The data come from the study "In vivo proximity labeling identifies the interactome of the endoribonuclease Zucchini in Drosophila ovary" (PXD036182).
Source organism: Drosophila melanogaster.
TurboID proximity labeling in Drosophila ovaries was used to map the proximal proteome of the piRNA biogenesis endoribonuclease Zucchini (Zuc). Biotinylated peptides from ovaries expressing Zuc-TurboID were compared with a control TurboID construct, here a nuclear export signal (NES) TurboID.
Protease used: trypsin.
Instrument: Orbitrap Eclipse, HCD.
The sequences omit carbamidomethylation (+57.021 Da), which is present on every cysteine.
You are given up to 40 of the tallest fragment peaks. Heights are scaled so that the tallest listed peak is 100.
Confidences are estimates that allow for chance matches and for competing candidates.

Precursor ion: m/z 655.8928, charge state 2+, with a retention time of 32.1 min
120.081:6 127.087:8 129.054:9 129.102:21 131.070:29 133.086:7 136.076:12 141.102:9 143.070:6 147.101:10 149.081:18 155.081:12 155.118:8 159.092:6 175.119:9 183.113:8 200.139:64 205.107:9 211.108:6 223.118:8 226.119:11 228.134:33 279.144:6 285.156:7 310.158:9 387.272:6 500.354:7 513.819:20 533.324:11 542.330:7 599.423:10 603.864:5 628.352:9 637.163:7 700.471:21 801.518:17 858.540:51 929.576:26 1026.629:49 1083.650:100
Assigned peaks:
175.119,y1 +R
387.272,y3 +IV
500.354,y4 +I
599.423,y5 +V
700.471,y6 +T
801.518,y7 +T
858.540,y8 +G
929.576,y9 +A
1026.629,y10 +P
513.819,y10^2
1083.650,y11 +G
542.330,y11^2
228.134,b2 +NI
285.156,b3 +G
533.324,y11-18^2
211.108,b2-17
200.139,a2
127.087,int GP-28
155.081,int GP
226.119,int GPA
Hits: {"NIGPAGTTVIIVR": "firm"}
Elemental formula: C58H103N17O17 | Monoisotopic mass: 1309.7718 Da | Cleavages seen: 10 of 12 | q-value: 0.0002 | Protein match: Phosphoserine aminotransferase (Psat, Q9VAN0) | Protein positions: 195-207 | Observed mass: 1309.771 Da